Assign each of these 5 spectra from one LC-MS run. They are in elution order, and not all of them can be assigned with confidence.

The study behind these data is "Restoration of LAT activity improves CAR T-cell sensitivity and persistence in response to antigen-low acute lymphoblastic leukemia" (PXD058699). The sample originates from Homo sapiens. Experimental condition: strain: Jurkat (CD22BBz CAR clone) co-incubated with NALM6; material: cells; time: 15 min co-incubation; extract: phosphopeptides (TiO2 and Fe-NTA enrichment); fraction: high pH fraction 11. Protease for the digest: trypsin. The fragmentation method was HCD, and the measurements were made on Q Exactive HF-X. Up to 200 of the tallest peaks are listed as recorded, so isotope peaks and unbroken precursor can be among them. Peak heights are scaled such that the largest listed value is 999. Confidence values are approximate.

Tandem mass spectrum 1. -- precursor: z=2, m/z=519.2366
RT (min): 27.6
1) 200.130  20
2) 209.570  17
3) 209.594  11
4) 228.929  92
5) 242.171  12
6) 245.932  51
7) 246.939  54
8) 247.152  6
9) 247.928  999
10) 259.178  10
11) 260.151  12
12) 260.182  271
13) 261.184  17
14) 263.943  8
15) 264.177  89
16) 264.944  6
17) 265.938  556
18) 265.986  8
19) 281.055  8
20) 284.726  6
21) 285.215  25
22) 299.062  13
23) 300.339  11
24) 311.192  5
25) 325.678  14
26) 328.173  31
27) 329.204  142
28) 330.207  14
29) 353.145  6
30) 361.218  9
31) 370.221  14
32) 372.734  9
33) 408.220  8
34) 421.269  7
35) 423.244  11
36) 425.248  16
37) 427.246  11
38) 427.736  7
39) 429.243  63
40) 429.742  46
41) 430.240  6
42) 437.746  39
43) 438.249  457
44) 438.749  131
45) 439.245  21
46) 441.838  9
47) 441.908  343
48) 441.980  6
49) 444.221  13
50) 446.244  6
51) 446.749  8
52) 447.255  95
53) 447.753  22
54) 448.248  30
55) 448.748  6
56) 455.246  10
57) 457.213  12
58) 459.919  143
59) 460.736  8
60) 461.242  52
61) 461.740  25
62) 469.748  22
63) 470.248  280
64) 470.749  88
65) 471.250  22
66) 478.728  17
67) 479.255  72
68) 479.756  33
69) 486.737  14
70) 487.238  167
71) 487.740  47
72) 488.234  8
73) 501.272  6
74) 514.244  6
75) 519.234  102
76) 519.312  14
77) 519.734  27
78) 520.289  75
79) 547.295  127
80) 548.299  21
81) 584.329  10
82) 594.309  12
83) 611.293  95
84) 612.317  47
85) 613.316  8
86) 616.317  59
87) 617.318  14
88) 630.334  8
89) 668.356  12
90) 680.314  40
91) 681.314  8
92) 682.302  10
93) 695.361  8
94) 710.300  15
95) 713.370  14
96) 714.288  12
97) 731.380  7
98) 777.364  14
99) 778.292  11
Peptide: R(+6)PS(ph)PGEM(ox)R(+6), very high, 99%
Elemental formula: C25[13C]12H65N14O16PS
Calculated mass: 1036.4564 Da
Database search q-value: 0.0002
Protein's organism: Homo sapiens
Measured neutral mass: 1036.459 Da
Fragment matches: 242.17: b2-H2O | 260.18: b2 | 261.18: b2 13C | 264.18: y2-CH4SO | 328.17: y2 | 329.20: b3-H3PO4 | 330.21: b3-H3PO4 13C | 457.21: y3 | 470.25: p-H3PO4^2 | 470.75: p-H3PO4^2 13C | 471.25: p-H3PO4^2 13C2 | 487.24: p-CH4SO^2 | 487.74: p-CH4SO^2 13C | 514.24: y4 | 519.23: p^2 | 519.73: p^2 13C | 547.30: y5-CH4SO | 548.30: y5-CH4SO 13C | 611.29: y5 | 612.32: b6-H3PO4 | 613.32: b6-H3PO4 13C | 680.31: y6-H3PO4 | 681.31: y6-H3PO4 13C | 682.30: a6 | 710.30: b6 | 714.29: y6-CH4SO | 777.36: y7-H3PO4 | 778.29: y6

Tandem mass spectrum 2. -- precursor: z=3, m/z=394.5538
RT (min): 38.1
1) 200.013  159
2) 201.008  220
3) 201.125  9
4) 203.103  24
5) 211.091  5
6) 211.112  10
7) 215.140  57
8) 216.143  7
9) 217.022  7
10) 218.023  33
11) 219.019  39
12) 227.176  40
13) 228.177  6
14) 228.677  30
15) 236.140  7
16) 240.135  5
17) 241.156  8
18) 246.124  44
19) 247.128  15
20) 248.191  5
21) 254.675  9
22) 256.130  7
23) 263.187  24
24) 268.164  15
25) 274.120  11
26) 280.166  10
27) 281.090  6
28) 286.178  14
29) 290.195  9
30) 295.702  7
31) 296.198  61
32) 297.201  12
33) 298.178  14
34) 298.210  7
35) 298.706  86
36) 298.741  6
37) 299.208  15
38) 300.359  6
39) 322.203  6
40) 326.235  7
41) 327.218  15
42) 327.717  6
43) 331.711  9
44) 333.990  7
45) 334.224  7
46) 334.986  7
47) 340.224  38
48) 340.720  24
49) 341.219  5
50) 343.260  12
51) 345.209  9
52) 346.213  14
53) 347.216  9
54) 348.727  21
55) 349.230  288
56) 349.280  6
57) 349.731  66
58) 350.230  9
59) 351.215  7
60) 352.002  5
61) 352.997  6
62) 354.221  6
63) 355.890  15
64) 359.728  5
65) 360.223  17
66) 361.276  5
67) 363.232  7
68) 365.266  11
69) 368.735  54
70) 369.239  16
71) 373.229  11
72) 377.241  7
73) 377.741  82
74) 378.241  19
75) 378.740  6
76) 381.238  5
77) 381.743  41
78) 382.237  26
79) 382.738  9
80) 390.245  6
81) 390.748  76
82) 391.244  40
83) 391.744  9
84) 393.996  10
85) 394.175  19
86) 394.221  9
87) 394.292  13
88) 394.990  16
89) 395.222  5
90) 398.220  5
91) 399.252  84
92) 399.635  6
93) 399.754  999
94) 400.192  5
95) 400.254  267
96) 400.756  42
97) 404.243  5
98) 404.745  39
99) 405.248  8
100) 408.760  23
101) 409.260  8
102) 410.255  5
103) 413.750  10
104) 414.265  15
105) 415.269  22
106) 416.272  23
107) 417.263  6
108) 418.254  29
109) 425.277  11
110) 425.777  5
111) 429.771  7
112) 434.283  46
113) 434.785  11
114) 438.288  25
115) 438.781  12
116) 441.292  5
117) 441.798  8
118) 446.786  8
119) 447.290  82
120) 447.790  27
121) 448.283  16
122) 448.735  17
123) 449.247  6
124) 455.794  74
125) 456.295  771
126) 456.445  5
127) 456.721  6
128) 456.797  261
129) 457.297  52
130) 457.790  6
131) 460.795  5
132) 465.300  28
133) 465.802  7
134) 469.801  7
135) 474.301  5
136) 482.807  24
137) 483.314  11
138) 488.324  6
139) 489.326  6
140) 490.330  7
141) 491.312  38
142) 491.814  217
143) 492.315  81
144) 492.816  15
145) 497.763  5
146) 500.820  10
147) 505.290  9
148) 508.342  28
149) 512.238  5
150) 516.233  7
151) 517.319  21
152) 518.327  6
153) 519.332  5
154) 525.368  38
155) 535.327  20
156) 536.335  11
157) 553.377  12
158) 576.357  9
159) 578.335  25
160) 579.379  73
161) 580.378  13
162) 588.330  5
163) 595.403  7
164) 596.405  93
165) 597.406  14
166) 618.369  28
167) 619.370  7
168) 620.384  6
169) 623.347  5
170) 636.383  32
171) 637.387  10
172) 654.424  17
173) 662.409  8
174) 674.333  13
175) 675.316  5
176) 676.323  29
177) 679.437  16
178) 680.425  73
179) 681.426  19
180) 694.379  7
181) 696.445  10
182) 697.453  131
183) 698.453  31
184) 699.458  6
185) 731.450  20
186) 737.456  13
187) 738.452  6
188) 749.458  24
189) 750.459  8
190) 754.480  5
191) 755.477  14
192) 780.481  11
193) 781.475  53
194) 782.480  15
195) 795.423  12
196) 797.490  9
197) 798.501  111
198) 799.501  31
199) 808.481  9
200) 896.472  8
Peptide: TAITTAS(ph)IR(+6)R(+6), very high, 99%
Elemental formula: C33[13C]12H85N16O18P
Calculated mass: 1180.6368 Da
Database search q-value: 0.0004
Protein's organism: Homo sapiens
Measured neutral mass: 1180.640 Da
Fragment matches: 203.10: internal TT | 215.14: internal IT | 216.14: internal IT 13C | 228.68: y3^2 | 263.19: y4-H3PO4^2 | 268.16: b3-H2O | 281.09: internal S(ph)I | 286.18: b3 | 298.71: y5-H3PO4^2 | 299.21: y5-H3PO4^2 13C | 326.24: y2-NH3 | 343.26: y2 | 349.23: y6-H3PO4^2 | 349.73: y6-H3PO4^2 13C | 350.23: y6-H3PO4^2 13C2 | 398.22: y6^2 | 399.75: y7-H3PO4^2 | 400.25: y7-H3PO4^2 13C | 400.76: y7-H3PO4^2 13C2 | 448.74: y7^2 | 456.30: y8-H3PO4^2 | 456.80: y8-H3PO4^2 13C | 457.30: y8-H3PO4^2 13C2 | 491.81: y9-H3PO4^2 | 492.32: y9-H3PO4^2 13C | 492.82: y9-H3PO4^2 13C2 | 505.29: y8^2 | 525.37: y4-H3PO4 | 596.41: y5-H3PO4 | 597.41: y5-H3PO4 13C | 623.35: y4 | 694.38: y5 | 697.45: y6-H3PO4 | 698.45: y6-H3PO4 13C | 699.46: y6-H3PO4 13C2 | 795.42: y6 | 798.50: y7-H3PO4 | 799.50: y7-H3PO4 13C | 896.47: y7

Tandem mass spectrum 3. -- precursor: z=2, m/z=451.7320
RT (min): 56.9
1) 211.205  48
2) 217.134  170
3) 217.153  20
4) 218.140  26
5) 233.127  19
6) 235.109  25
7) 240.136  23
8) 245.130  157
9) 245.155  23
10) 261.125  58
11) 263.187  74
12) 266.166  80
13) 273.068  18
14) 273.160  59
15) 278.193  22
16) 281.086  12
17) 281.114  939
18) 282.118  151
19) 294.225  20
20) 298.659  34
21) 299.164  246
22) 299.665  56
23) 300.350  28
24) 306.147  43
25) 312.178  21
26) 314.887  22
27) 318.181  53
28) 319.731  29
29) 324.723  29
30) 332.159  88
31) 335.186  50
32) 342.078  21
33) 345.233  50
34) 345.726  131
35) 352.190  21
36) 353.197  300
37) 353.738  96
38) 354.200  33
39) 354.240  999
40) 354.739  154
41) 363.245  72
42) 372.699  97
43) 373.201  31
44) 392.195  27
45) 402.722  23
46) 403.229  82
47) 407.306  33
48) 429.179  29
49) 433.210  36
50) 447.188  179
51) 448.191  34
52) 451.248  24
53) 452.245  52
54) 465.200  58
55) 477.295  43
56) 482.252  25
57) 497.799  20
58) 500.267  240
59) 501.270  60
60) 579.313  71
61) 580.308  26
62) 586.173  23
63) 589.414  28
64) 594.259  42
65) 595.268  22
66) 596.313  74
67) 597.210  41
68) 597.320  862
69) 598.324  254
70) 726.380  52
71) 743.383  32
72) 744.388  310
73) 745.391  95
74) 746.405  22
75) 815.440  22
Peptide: SAFPFSDK(+4), very high, 99%
Elemental formula: C42H55[2H]4N9O13
Calculated mass: 901.4483 Da
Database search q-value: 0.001
Protein's organism: Homo sapiens
Measured neutral mass: 901.449 Da
Fragment matches: 266.17: y2 | 299.16: y5^2 | 299.67: y5^2 13C | 306.15: b3 | 332.16: internal PFS | 335.19: y3-H2O | 353.20: y3 | 354.20: y3 13C | 372.70: y6^2 | 373.20: y6^2 13C | 447.19: internal PFSD | 448.19: internal PFSD 13C | 482.25: y4-H2O | 500.27: y4 | 501.27: y4 13C | 579.31: y5-H2O | 597.32: y5 | 598.32: y5 13C | 726.38: y6-H2O | 744.39: y6 | 745.39: y6 13C

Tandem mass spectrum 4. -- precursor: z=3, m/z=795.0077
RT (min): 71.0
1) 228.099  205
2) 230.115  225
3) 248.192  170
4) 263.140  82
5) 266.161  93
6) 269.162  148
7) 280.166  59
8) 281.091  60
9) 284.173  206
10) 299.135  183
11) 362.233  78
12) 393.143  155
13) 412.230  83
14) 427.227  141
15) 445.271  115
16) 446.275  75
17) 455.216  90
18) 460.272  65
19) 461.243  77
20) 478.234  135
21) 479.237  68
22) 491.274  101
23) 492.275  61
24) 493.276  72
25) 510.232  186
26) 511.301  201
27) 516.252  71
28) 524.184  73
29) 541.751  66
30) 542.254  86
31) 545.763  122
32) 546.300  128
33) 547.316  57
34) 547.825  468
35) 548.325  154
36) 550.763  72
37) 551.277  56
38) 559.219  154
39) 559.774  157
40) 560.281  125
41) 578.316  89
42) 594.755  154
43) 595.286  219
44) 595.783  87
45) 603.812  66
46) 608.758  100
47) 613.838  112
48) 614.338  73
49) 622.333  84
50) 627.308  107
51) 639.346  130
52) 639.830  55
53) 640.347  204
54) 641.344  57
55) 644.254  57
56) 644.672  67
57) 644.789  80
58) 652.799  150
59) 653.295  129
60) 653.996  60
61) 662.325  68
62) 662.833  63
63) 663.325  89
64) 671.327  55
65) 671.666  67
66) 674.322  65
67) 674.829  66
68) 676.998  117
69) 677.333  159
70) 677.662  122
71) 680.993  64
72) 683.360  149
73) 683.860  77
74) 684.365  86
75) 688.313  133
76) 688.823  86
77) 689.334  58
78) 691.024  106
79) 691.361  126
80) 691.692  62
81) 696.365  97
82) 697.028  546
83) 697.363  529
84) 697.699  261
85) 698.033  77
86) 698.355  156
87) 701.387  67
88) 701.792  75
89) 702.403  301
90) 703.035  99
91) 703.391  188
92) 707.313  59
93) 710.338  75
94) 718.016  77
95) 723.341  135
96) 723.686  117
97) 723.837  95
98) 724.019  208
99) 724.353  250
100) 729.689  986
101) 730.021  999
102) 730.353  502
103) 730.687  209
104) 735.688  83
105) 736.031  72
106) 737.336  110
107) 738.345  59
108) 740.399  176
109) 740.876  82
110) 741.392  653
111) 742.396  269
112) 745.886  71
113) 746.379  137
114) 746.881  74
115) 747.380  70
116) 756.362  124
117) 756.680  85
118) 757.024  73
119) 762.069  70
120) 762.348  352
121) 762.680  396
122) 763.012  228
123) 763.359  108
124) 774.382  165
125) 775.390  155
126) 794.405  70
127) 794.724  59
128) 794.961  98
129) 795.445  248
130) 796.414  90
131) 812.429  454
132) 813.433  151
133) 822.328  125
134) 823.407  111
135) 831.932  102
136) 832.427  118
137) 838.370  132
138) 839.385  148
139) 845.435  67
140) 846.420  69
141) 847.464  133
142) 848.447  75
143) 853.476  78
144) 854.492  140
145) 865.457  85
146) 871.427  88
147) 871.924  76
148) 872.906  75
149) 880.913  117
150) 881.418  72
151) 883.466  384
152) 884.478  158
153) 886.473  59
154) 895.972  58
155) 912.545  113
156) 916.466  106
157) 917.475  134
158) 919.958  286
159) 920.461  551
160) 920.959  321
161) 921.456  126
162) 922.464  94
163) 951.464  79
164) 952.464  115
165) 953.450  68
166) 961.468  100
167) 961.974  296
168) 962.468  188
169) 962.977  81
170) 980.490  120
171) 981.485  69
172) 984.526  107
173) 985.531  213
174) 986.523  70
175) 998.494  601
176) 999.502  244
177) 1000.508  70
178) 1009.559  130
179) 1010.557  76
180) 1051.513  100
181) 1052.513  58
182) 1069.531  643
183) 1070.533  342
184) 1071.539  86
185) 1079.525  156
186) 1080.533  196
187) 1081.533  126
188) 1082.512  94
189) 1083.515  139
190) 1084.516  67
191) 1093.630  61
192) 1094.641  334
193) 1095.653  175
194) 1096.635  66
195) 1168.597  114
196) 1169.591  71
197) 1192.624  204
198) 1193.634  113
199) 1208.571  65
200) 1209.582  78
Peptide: S(ph)ASAKS(ph)IDS(ph)KVADAATEVQHK, low, 50% / SAS(ph)AKS(ph)IDS(ph)KVADAATEVQHK, low, 45%
Positional isomers that this scan does not fully resolve.
Protein's organism: Homo sapiens
Measured neutral mass: 2382.001 Da
Fragment matches, assuming the first: 228.10: b3-H3PO4 | 230.12: internal ASA | 266.16: y2-H2O | 284.17: y2 | 299.14: b4-H3PO4 | 412.23: y3 | 427.23: b5-H3PO4 | 511.30: y4 | 559.22: b10-H3PO4^2 | 608.76: b11-H3PO4^2 | 622.33: y5-H2O | 640.35: y5 | 683.36: y13-H3PO4^2 | 683.86: y13-H3PO4^2 13C | 684.37: y13-H3PO4^2 13C2 | 701.79: b13-H3PO4^2 | 707.31: b7-H3PO4 | 723.34: y13-H2O^2 | 723.84: y13-H2O^2 13C | 740.88: y14-H3PO4^2 | 741.39: y6 | 742.40: y6 13C | 762.35: p-H3PO4^3 | 762.68: p-H3PO4^3 13C | 763.01: p-H3PO4^3 13C2 | 812.43: y7 | 813.43: y7 13C | 865.46: y8-H2O | 880.91: y16-H3PO4^2 | 881.42: y16-H3PO4^2 13C | 883.47: y8 | 980.49: y9-H2O | 981.49: y9-H2O 13C | 998.49: y9 | 999.50: y9 13C | 1000.51: y9 13C2 | 1051.51: y10-H2O | 1052.51: y10-H2O 13C | 1069.53: y10 | 1070.53: y10 13C | 1071.54: y10 13C2 | 1168.60: y11 | 1169.59: y11 13C

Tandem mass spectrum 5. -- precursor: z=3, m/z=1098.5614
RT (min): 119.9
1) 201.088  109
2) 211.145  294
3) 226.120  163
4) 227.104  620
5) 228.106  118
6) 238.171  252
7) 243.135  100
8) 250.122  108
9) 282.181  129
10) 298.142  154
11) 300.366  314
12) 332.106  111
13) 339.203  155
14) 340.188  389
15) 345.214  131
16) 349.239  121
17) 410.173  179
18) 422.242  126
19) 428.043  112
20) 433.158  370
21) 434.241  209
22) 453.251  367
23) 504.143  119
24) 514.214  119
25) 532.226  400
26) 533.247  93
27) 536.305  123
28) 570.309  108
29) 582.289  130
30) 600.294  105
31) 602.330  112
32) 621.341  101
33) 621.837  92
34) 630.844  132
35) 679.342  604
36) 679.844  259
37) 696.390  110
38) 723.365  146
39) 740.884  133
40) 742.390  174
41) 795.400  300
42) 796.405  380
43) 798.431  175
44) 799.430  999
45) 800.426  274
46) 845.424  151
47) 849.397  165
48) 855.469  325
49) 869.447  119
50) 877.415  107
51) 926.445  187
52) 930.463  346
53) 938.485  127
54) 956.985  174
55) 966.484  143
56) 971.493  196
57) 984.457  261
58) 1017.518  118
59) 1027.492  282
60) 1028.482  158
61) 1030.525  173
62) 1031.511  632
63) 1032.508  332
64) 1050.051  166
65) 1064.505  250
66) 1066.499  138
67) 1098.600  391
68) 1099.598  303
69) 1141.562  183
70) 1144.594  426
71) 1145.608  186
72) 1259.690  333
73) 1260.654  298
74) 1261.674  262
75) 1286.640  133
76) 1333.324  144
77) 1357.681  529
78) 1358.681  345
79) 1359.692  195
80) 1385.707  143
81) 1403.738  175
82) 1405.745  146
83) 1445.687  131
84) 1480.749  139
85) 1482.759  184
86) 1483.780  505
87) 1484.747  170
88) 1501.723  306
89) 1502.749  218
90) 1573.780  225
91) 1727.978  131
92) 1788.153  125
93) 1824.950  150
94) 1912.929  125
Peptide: TSEDVPQINPSTSLPLIGSPPVTSS(ph)QVMLSK(+4), low, 45% / TSEDVPQINPSTSLPLIGSPPVTS(ph)SQVMLSK(+4), very low, 25% / TSEDVPQINPSTSLPLIGSPPVT(ph)SSQVMLSK(+4), very low, 20%
Positional isomers that this scan does not fully resolve.
Protein's organism: Homo sapiens
Measured neutral mass: 3292.662 Da
Fragment matches, assuming the first: 238.17: y2 | 282.18: y5-H2O^2 | 339.20: internal PQI | 433.16: b4 | 514.21: b5-H2O | 532.23: b5 | 582.29: y10^2 | 679.34: y12^2 | 679.84: y12^2 13C | 984.46: b9 | 1064.51: y9 | 1259.69: y12-H3PO4 | 1260.65: y24-NH3^2 | 1357.68: y12 | 1358.68: y12 13C | 1359.69: y12 13C2 | 1501.72: y14 | 1824.95: y17